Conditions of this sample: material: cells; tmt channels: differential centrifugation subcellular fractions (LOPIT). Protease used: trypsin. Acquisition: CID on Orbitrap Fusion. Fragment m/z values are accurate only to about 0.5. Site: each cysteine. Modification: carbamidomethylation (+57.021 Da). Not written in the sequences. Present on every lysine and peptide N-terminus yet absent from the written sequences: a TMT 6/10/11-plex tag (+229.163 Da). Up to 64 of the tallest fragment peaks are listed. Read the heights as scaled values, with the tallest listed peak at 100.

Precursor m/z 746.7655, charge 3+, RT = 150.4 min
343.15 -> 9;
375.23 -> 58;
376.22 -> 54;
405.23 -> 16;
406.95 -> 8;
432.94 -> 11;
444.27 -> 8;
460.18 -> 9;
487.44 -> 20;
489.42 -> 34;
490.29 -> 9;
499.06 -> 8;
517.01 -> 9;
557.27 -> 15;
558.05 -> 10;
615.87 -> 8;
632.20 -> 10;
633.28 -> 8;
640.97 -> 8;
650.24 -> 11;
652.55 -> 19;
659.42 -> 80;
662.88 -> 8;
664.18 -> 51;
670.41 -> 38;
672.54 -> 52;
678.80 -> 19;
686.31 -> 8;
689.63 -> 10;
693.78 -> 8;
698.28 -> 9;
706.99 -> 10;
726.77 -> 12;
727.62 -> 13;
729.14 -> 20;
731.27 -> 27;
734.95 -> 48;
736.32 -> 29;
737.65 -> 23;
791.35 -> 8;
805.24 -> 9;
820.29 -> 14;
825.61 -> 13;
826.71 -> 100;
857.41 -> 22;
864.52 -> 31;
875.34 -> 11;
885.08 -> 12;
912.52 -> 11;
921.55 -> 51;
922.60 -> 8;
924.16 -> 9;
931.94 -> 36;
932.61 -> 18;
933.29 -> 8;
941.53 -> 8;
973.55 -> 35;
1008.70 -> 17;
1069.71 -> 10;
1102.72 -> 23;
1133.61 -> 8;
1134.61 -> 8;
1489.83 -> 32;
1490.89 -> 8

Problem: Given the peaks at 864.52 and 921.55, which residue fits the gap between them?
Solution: The distance between the peaks is 57.03, which fits the residue mass of glycine (G), 57.02.

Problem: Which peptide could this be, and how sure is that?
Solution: TLLIGVFEQSGDPYLK (confident)

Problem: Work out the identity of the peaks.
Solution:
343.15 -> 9 ?;
375.23 -> 58 y4++;
376.22 -> 54 ?;
405.23 -> 16 ?;
406.95 -> 8 ?;
432.94 -> 11 y5++;
444.27 -> 8 b2+;
460.18 -> 9 ?;
487.44 -> 20 ?;
489.42 -> 34 y2+;
490.29 -> 9 y2+ M+1;
499.06 -> 8 ?;
517.01 -> 9 ?;
557.27 -> 15 b3+;
558.05 -> 10 ?;
615.87 -> 8 b9++;
632.20 -> 10 ?;
633.28 -> 8 ?;
640.97 -> 8 ?;
650.24 -> 11 ?;
652.55 -> 19 y3+ or b4-H2O+;
659.42 -> 80 b10++;
662.88 -> 8 ?;
664.18 -> 51 ?;
670.41 -> 38 b4+;
672.54 -> 52 ?;
678.80 -> 19 ?;
686.31 -> 8 ?;
689.63 -> 10 ?;
693.78 -> 8 ?;
698.28 -> 9 ?;
706.99 -> 10 y10++;
726.77 -> 12 ?;
727.62 -> 13 b5+;
729.14 -> 20 ?;
731.27 -> 27 ?;
734.95 -> 48 ?;
736.32 -> 29 ?;
737.65 -> 23 ?;
791.35 -> 8 ?;
805.24 -> 9 ?;
820.29 -> 14 ?;
825.61 -> 13 ?;
826.71 -> 100 b6+;
857.41 -> 22 ?;
864.52 -> 31 y5+;
875.34 -> 11 b14++;
885.08 -> 12 ?;
912.52 -> 11 ?;
921.55 -> 51 y6+;
922.60 -> 8 y6+ M+1;
924.16 -> 9 ?;
931.94 -> 36 b15++;
932.61 -> 18 ?;
933.29 -> 8 ?;
941.53 -> 8 ?;
973.55 -> 35 b7+;
1008.70 -> 17 y7+;
1069.71 -> 10 ?;
1102.72 -> 23 b8+;
1133.61 -> 8 ?;
1134.61 -> 8 ?;
1489.83 -> 32 b12+;
1490.89 -> 8 b12+ M+1

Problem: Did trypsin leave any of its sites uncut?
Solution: Count: 0.

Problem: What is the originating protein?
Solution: Uncharacterized protein (PAPYR_165, A0ABQ8UV15), residues 69 to 84.

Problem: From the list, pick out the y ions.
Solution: y2, y4, y5, y6, y7 and y10.